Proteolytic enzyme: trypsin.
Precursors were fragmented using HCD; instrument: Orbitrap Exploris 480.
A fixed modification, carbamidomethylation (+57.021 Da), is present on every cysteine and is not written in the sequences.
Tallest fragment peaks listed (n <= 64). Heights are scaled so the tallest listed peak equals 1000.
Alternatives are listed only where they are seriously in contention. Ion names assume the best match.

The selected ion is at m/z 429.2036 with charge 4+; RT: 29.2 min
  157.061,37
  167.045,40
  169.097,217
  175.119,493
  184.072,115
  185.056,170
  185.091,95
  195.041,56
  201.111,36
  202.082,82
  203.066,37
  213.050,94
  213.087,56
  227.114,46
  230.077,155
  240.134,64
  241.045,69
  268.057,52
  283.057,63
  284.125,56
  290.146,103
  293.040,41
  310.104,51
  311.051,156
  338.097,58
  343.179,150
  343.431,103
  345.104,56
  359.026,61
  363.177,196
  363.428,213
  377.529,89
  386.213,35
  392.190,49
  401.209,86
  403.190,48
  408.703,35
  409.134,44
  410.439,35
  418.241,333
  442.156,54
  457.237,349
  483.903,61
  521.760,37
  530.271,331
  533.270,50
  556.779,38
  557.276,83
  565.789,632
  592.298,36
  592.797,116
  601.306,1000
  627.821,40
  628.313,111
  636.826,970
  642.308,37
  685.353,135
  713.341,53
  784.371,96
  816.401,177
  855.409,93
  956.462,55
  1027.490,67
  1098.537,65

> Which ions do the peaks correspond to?
169.097  internal PA
175.119  y1
185.091  internal DP-CO
201.111  y3-NH3++
202.082  a2
213.050  b2-NH3
213.087  internal DP
230.077  b2
240.134  internal PAA
284.125  internal DPA
290.146  y2
343.179  y12++++
343.431  y12++++ 13C
345.104  b3
377.529  y9+++
386.213  internal AASR
401.209  y10+++
408.703  y6++
418.241  y3
442.156  b4
457.237  y12+++
521.760  y8-NH3++
530.271  y8++
533.270  y4
556.779  y9-H2O++
557.276  y9-NH3++
565.789  y9++
592.298  y10-H2O++
592.797  y10-NH3++
601.306  y10++
627.821  y11-H2O++
628.313  y11-NH3++
636.826  y11++
685.353  y12++
816.401  y6

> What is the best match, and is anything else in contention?
1. NDDPAAASRPWDKDR (high, 99%)